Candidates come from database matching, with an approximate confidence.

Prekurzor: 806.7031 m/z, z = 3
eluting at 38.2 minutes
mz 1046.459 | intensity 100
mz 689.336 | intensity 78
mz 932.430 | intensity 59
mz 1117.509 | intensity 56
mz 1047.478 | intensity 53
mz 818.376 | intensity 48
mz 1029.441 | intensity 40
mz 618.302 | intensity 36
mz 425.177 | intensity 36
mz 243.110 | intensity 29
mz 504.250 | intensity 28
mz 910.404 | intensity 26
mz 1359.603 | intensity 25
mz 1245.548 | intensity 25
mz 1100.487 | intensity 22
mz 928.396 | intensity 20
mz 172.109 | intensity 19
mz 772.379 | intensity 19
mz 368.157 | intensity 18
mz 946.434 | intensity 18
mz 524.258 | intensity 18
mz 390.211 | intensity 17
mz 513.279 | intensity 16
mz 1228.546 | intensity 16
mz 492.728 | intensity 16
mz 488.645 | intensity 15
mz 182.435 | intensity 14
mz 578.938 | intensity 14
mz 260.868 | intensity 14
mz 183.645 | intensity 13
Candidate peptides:
1. QAGAGGVGSSSSINQANNEANNGGTR (confidence 90%)
Monoisotopic mass: 2417.0916 Da
Mass error: -1.7 ppm
Explained intensity: 76%
Taxon: Ramazzottius varieornatus
Neutral mass: 2417.087 Da
Residues whose order the peaks leave open: Q1-S12, G23-R26
Peak annotations:
172.109 a2
243.110 internal NQ
368.157 b5-NH3
390.211 y4
425.177 b6-NH3
504.250 y5
618.302 y6
689.336 y7
818.376 y8
928.396 b12-H2O
932.430 y9
946.434 b12
1029.441 y10-NH3
1046.459 y10
1100.487 y11-NH3
1117.509 y11
1228.546 y12-NH3
1245.548 y12
1359.603 y13

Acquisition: Species listed for the study: Ramazzottius varieornatus and Hypsibius exemplaris. Conditions of this sample: material: storage cells; treatment: starved 48 h. The protein sample was treated with trypsin for digestion. Instrument used: Orbitrap Exploris 480. Fragmentation used: HCD.